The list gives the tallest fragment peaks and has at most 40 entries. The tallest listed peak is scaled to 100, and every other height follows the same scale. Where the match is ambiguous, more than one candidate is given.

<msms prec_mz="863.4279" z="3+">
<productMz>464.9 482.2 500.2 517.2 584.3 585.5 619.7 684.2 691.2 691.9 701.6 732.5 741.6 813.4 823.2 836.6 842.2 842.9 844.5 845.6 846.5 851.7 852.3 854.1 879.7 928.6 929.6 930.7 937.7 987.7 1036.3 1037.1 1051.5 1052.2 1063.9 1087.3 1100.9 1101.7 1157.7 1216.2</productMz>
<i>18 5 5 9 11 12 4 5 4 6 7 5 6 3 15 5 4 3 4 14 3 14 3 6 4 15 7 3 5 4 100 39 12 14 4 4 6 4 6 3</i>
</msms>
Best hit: GTDNEPTDLYDEPLVPVSSKPSVK as its M+1 isotope
Match probability: 0.60
Lower-ranked matches: n/a
Measured neutral mass: 2587.262 Da (M+1 peak)
Assigned peaks: 1036.3 (y19++) | 464.9 (y9++) | 823.2 (y15++) | 928.6 (y9 or b17++) | 517.2 (b5) | 1100.9 (y20++) | 741.6 (y14++) | 1157.7 (y21++) | 500.2 (b5-NH3) | 684.2 (y13++) | 987.7 (y18++) | 879.7 (y16++)

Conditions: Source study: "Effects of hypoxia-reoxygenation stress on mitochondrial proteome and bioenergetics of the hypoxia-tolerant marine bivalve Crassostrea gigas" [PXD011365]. The biological source of the sample is Magallana gigas. The sample: material: gill mitochondria; extract: phosphoprotein-enriched mitochondrial proteins. Digestion of the proteins employed trypsin. Fragments were measured at unit resolution, so match them within 0.5 m/z.